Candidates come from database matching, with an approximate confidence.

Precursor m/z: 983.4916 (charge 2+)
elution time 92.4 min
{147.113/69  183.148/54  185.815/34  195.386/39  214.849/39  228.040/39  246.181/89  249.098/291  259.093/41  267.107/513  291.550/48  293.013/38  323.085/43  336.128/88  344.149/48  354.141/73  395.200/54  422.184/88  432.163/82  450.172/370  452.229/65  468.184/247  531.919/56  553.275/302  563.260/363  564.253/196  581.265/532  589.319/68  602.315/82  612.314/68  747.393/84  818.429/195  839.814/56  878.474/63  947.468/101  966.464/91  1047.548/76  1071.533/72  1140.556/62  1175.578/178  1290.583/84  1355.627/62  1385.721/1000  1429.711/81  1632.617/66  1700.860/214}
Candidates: {"EHSNLPIEVEAGTVEDVK": "99%"}
Share of listed intensity explained: 70%; Bond coverage: 11 of 17; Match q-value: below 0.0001; Measured neutral mass: 1964.969 Da; Order not shown by the fragments: E1-H2, P6-I7, E8-V9, G12-T13, V14-D16
Matched peaks:
{147.113/69[y1]  183.148/54[none]  185.815/34[none]  195.386/39[none]  214.849/39[none]  228.040/39[none]  246.181/89[y2]  249.098/291[b2-18]  259.093/41[none]  267.107/513[b2]  291.550/48[none]  293.013/38[none]  323.085/43[none]  336.128/88[b3-18]  344.149/48[none]  354.141/73[b3]  395.200/54[none]  422.184/88[none]  432.163/82[none]  450.172/370[b4-18]  452.229/65[int(HSNL)]  468.184/247[b4]  531.919/56[none]  553.275/302[a5]  563.260/363[b5-18]  564.253/196[none]  581.265/532[b5]  589.319/68[y5]  602.315/82[none]  612.314/68[none]  747.393/84[y7]  818.429/195[y8]  839.814/56[none]  878.474/63[none]  947.468/101[y9]  966.464/91[none]  1047.548/76[none]  1071.533/72[none]  1140.556/62[none]  1175.578/178[y11]  1290.583/84[none]  1355.627/62[none]  1385.721/1000[y13]  1429.711/81[none]  1632.617/66[none]  1700.860/214[none]}

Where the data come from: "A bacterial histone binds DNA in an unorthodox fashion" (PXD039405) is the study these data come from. Experimental condition: organism: Bdellovibrio bacteriovorus; material: cells; extract: whole cell extract; method: Q Exactive, HCD, 120 min gradient. enzyme=trypsin. Ions fragmented via HCD.